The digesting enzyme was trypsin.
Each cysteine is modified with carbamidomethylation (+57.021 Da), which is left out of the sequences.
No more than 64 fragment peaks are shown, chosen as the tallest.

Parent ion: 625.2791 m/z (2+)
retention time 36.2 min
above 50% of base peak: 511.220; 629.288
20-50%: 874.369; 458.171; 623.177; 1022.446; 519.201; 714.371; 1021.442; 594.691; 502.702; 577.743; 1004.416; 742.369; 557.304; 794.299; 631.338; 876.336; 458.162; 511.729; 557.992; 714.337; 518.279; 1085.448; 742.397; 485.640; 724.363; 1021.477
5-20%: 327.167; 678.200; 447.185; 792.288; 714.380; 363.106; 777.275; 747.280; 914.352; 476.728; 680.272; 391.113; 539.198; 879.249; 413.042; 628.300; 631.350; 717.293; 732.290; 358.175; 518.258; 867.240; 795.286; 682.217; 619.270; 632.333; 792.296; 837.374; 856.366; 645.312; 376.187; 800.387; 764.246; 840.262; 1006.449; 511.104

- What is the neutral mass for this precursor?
  With 1.00728 as the proton mass, (m/z − 1.00728) × 2 = 1248.544 Da.

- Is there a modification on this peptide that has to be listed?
  Yes. What should be reported: phosphorylation on Y4.

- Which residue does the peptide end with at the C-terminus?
  Lysine, written K.

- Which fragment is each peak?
  - 518.258: y4+
- 631.338: y5+ +I
- 874.369: y6+ +Y[Phospho]
- 1021.442: y7+ +F
- 511.220: y7++
- 376.187: b3+ +DIF
- 732.290: b5+ +Y[Phospho]I
- 856.366: y6-H2O+
- 1004.416: y7-NH3+
- 502.702: y7-NH3++
- 358.175: b3-H2O+
- 1085.448: b8-H2O+
- 1022.446: y7+ iso1

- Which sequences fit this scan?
  DIFY[Phospho]IENQK
Confidence: high

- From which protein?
  Phosphorylated adapter RNA export protein (PHAX, Q9H814), residues 306 to 314.

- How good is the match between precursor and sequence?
  Against the calculated m/z of 625.2787, the error is +0.7 ppm.

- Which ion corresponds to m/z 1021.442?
  m/z 1021.442 is labelled y7+, which refers to the last 7 residues (FYIENQK), charge 1+.

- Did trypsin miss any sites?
  There are none.